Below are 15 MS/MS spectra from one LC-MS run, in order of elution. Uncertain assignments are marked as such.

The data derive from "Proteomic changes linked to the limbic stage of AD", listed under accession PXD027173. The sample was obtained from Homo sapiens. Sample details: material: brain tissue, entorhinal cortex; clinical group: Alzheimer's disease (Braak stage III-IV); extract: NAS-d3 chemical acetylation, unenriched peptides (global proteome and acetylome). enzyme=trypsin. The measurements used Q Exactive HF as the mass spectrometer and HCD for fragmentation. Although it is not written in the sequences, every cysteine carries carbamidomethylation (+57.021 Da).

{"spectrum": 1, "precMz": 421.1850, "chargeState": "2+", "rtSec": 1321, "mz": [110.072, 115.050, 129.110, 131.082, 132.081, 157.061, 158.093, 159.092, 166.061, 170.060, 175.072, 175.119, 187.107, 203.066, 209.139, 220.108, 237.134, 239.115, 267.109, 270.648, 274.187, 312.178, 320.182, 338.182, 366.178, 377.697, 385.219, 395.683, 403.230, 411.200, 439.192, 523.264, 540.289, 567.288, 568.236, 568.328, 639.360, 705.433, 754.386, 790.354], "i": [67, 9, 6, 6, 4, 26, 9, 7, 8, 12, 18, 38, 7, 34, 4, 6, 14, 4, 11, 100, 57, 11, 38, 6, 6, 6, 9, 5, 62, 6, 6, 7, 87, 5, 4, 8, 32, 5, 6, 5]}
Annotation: 175.12 -> y1, 158.09 -> y1-NH3, 567.29 -> y5
Candidate: NCGSFTR 45%
Precursor neutral mass: 840.355 Da

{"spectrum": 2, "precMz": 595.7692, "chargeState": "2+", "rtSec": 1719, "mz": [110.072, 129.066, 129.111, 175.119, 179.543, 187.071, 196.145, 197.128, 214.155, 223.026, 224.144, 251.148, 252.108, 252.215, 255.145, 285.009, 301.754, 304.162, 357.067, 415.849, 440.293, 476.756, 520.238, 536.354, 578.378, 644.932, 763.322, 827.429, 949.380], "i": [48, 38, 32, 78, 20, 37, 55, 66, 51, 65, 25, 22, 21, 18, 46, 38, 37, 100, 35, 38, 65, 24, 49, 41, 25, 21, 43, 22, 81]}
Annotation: 304.16 -> y2, 949.38 -> y8, 175.12 -> y1, 214.16 -> a2, 520.24 -> y4, 763.32 -> y6
Candidate: QIGENETDER 95%
Modified residues: none
Precursor neutral mass: 1189.524 Da

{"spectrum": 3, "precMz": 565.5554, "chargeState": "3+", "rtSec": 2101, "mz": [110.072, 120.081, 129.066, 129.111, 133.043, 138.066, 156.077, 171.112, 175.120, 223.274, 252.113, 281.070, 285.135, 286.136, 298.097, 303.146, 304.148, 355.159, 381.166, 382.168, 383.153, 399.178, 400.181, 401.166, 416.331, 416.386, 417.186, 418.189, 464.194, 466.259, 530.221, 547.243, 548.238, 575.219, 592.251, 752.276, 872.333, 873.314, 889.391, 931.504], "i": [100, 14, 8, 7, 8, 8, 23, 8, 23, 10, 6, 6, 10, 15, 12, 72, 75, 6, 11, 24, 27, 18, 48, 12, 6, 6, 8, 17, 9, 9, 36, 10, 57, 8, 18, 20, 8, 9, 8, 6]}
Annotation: 110.07 -> immonium H, 175.12 -> y1, 752.28 -> y5, 592.25 -> y4, 120.08 -> immonium F, 298.10 -> b2, 464.19 -> y3, 133.04 -> a1, 575.22 -> y4-NH3, 872.33 -> b8
Candidate: CHPGFEGSACQCER 90%
Modified residues: only the fixed ones
Precursor neutral mass: 1693.644 Da

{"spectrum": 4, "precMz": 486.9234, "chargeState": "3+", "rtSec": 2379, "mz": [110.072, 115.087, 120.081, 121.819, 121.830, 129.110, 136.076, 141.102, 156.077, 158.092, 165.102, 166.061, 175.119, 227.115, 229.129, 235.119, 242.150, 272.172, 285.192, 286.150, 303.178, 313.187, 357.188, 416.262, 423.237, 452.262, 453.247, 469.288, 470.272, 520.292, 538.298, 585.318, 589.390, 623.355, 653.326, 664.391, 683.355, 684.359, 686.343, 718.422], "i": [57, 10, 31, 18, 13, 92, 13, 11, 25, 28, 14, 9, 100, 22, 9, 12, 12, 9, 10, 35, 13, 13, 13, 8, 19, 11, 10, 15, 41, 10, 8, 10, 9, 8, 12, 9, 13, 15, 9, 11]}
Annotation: no assignments
Candidate: not identified
Precursor neutral mass: 1457.748 Da

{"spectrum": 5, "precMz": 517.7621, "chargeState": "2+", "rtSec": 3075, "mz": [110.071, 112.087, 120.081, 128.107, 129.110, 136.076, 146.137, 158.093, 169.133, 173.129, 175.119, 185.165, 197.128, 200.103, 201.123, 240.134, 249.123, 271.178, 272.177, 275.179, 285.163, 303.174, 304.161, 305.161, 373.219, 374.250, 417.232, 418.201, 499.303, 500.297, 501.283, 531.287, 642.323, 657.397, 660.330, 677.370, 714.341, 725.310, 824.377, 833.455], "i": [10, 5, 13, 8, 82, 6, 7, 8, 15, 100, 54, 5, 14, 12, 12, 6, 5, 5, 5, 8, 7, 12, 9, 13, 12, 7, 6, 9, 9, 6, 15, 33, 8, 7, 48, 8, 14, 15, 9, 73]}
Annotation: 175.12 -> y1, 725.31 -> y5, 304.16 -> y2, 824.38 -> y6, 158.09 -> y1-NH3, 136.08 -> immonium Y, 112.09 -> immonium R-NH3
Candidate: IPVYEEER 75%
Precursor neutral mass: 1033.510 Da

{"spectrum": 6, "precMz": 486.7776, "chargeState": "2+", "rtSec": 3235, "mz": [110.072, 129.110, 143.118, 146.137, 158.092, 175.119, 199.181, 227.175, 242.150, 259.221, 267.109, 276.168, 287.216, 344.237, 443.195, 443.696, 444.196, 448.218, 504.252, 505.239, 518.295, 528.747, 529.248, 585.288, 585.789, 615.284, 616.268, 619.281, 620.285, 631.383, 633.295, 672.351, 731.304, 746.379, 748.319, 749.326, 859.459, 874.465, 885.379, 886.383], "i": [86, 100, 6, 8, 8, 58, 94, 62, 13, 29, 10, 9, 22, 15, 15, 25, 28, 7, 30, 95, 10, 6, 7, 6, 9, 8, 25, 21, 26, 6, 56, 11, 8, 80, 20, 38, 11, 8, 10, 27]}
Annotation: 505.24 -> y4, 199.18 -> a2, 746.38 -> y6, 227.18 -> b2, 175.12 -> y1, 633.30 -> y5, 616.27 -> y5-NH3, 242.15 -> int(LQ), 859.46 -> y7, 615.28 -> y5-H2O, 158.09 -> y1-NH3
Candidate: LLLQNTDR 95%
Modified residues: none
Precursor neutral mass: 971.541 Da

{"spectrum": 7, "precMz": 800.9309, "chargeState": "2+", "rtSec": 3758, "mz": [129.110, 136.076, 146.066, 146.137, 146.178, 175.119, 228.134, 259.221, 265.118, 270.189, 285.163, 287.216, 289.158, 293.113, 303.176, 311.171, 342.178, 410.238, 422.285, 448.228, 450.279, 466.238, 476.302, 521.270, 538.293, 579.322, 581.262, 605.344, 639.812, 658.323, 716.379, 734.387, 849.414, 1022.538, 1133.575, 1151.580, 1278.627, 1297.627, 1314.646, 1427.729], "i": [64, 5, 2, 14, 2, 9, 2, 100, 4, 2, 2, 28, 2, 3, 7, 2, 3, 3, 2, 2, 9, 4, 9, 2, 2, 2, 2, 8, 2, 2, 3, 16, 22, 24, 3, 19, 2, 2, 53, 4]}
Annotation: no assignments
Candidate: unassigned
Precursor neutral mass: 1599.847 Da

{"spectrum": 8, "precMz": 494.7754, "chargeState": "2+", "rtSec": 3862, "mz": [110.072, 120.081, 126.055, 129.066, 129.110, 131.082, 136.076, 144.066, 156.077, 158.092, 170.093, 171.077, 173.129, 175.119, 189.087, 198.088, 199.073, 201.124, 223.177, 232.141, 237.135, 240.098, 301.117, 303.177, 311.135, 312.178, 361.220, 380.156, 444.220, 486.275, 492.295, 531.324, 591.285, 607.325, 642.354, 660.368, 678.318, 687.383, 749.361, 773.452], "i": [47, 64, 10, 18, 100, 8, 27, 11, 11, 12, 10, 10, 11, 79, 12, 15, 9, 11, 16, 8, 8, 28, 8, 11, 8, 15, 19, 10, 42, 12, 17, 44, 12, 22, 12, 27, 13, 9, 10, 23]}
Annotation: 175.12 -> y1, 531.32 -> y5, 660.37 -> y6, 773.45 -> y7, 361.22 -> y3, 198.09 -> b2-H2O, 158.09 -> y1-NH3, 642.35 -> y6-H2O, 199.07 -> b2-NH3
Candidate: QSLEGLSVR 95%
Modified residues: none
Precursor neutral mass: 987.536 Da

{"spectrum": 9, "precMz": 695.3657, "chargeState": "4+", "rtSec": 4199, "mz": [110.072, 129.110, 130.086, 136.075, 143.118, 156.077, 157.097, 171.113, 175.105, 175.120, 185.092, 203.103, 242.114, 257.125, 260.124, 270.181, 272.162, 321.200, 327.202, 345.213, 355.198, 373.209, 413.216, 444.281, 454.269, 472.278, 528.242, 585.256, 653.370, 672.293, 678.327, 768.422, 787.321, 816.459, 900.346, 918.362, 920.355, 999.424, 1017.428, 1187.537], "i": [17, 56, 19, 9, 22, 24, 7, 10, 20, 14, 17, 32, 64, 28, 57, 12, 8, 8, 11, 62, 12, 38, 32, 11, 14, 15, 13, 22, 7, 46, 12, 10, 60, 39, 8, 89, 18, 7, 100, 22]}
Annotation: no assignments
Candidate: no peptide assigned
Precursor neutral mass: 2777.434 Da

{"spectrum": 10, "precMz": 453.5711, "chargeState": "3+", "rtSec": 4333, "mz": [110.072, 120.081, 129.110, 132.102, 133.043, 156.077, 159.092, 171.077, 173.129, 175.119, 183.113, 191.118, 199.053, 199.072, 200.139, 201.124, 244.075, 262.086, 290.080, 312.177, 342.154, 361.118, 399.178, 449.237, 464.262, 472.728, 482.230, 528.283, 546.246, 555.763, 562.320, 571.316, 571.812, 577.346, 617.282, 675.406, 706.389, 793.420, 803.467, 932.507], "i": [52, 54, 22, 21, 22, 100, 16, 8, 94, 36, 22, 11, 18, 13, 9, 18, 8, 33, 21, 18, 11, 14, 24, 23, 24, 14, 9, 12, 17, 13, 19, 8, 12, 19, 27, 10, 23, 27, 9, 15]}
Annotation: 120.08 -> immonium F, 110.07 -> immonium H, 132.10 -> y1, 472.73 -> b8++, 555.76 -> b10-H2O++, 191.12 -> a2
Candidate: FAGHNFRNPSVL 50%
Precursor neutral mass: 1357.691 Da
Likely also present: LSEIFAAR (2+), giving 175.12 -> y1, 201.12 -> b2, 464.26 -> y4, 577.35 -> y5, 706.39 -> y6, 793.42 -> y7

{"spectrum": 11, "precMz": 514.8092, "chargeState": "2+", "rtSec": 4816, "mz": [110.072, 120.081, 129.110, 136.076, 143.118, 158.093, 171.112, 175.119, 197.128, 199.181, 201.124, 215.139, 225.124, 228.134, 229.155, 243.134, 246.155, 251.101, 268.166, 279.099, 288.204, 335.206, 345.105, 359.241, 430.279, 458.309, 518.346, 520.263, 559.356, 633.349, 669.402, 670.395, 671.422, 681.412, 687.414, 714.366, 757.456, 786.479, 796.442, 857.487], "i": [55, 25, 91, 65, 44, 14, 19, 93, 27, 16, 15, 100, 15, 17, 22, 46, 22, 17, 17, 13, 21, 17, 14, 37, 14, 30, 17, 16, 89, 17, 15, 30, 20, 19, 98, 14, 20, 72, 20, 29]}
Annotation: 215.14 -> a2, 687.41 -> y6, 175.12 -> y1, 559.36 -> y5, 786.48 -> y7, 243.13 -> b2, 359.24 -> y3, 670.40 -> y6-NH3, 458.31 -> y4, 246.16 -> y2, 228.13 -> int(VQ), 335.21 -> y6-H2O++, 669.40 -> y6-H2O, 225.12 -> b2-H2O, 201.12 -> int(TV), 158.09 -> y1-NH3
Candidate: ELVQTVLAR 99%
Modified residues: none
Precursor neutral mass: 1027.604 Da

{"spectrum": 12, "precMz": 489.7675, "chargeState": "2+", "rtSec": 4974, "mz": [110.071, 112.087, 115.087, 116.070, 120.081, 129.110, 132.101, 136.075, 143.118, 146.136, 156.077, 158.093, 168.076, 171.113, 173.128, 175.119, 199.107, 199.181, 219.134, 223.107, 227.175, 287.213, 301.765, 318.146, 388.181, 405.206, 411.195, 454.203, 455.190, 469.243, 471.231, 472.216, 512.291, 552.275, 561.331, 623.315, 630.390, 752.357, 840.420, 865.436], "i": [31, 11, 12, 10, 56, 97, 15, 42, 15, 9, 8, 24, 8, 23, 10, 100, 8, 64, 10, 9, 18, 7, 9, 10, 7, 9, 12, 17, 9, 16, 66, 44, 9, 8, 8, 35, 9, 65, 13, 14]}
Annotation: 175.12 -> y1, 752.36 -> y6, 199.18 -> a2, 120.08 -> immonium F, 623.32 -> y5, 158.09 -> y1-NH3, 227.18 -> b2, 865.44 -> y7, 112.09 -> immonium R-NH3, 405.21 -> y3, 552.28 -> y4, 388.18 -> y3-NH3
Candidate: LLEAFTER 95%
Modified residues: none
Precursor neutral mass: 977.520 Da

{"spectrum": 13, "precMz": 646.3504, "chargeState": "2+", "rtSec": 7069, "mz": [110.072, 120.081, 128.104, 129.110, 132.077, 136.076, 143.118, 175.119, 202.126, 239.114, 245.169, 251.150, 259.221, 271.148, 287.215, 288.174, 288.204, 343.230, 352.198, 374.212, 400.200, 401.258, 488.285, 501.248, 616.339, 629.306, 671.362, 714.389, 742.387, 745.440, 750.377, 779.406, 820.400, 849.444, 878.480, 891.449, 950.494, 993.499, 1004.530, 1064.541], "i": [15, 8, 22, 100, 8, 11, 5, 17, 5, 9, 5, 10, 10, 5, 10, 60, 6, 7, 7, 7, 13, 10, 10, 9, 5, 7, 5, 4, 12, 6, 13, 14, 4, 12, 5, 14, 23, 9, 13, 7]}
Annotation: 950.49 -> y8, 175.12 -> y1, 750.38 -> y6, 488.29 -> y4, 120.08 -> immonium F, 288.20 -> y2
Candidate: ELVVTFDAELR 80%
Precursor neutral mass: 1290.686 Da

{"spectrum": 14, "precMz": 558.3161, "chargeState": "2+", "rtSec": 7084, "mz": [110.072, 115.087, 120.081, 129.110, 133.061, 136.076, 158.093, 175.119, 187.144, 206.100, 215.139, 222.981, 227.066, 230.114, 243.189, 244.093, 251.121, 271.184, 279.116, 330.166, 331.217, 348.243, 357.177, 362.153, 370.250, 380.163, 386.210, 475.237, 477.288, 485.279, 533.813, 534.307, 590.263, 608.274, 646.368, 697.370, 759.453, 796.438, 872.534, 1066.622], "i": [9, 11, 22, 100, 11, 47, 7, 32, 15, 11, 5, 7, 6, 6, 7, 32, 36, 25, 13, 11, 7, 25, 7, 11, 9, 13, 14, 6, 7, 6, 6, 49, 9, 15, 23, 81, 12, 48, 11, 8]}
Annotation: 175.12 -> y1, 244.09 -> b2, 646.37 -> y5, 759.45 -> y6, 872.53 -> y7, 357.18 -> b3, 158.09 -> y1-NH3, 227.07 -> b2-NH3
Candidate: DQLIWSVVR 80%
Precursor neutral mass: 1114.618 Da

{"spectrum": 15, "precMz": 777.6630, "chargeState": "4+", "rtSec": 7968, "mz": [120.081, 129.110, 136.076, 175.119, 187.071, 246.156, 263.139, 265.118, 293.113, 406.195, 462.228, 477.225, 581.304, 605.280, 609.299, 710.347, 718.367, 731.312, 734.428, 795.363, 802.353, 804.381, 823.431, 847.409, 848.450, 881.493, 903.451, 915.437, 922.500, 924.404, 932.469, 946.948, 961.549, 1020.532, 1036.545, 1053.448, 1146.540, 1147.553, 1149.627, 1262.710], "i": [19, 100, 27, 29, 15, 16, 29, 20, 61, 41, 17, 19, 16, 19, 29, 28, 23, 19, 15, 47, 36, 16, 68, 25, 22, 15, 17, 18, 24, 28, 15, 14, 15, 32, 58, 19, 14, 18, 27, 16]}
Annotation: no assignments
Candidate: unidentified
Precursor neutral mass: 3106.623 Da
A peptide near this m/z would explain some peaks: AFVHWYVGEGMEEGEFSEAR (3+), giving 175.12 -> y1, 246.16 -> y2, 462.23 -> y4, 609.30 -> y5, 795.36 -> y7, 804.38 -> b6, 903.45 -> b7, 924.40 -> y8, 1053.45 -> y9, 1146.54 -> b10